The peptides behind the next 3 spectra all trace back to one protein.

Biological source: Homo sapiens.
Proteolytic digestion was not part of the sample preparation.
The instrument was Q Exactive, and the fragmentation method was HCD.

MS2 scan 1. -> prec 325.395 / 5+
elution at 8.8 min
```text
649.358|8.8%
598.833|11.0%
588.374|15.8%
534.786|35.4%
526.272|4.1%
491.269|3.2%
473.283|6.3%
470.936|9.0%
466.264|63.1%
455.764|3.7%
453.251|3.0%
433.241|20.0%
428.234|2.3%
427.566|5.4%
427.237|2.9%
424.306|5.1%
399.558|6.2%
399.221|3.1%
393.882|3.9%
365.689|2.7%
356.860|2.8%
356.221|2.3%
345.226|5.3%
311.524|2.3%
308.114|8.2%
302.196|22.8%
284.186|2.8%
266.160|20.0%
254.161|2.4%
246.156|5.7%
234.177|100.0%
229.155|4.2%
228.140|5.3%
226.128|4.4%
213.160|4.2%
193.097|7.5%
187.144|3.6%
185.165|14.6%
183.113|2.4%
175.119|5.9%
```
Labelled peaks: y10^2 (534.786); y12^3 (433.241); a2 (185.165); y11^2 (598.833); y13^3 (470.936); y12^2 (649.358); y4 (473.283); y11^3 (399.558); y1 (175.119); y2 (246.156); y3 (345.226); b2 (213.160); y10-NH3^2 (526.272); y9^2 (491.269); y10^3 (356.860)
Peptide call: IVLTKSGRSAHQVAR
How sure: very high, 99%

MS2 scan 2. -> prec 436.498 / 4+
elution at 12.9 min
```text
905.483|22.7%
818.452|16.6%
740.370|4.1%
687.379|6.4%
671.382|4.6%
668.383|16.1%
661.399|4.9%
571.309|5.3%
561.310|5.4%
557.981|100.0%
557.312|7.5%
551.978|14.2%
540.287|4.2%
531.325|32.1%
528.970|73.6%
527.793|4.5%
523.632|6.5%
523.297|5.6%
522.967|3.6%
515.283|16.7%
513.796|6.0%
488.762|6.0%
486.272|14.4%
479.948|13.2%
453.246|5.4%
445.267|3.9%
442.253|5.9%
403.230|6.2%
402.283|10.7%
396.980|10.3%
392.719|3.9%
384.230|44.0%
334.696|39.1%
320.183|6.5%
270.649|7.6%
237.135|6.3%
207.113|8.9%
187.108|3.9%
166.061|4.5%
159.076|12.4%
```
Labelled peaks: y14^3 (557.981); y13^3 (528.970); y6^2 (384.230); y5^2 (334.696); y4 (531.325); y5 (668.383); y12^3 (479.948); b2 (159.076); y3 (402.283); y13^4 (396.980); int VH (237.135); b9^2 (488.762); y11^3 (442.253)
Peptide call: ASFIRKASDVHEVRK
How sure: very high, 99%

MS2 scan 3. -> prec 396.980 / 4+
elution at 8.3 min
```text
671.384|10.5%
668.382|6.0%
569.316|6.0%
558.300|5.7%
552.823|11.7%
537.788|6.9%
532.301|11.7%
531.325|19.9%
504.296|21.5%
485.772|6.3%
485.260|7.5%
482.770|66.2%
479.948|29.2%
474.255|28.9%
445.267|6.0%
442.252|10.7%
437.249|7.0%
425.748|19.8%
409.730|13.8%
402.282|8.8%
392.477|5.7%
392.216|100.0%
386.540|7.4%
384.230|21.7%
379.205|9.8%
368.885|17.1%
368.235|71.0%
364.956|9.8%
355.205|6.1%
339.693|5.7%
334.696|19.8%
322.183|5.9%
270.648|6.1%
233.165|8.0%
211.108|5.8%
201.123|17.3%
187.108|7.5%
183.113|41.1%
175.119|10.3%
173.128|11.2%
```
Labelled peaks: y12^3 (479.948); y6^2 (384.230); y4 (531.325); y5^2 (334.696); b7^2 (409.730); y11^3 (442.252); y3 (402.282); a2 (233.165); y8^2 (485.260); y5 (668.382); precursor-H2O^4 (392.477)
Peptide call: FIRKASDVHEVRK
How sure: very high, 99%

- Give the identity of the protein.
  Pyruvate kinase PKM (PKM, P14618).

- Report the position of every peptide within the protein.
  ASFIRKASDVHEVRK (242-256), FIRKASDVHEVRK (244-256), IVLTKSGRSAHQVAR (429-443).

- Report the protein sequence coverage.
  30 of its 531 residues (6%).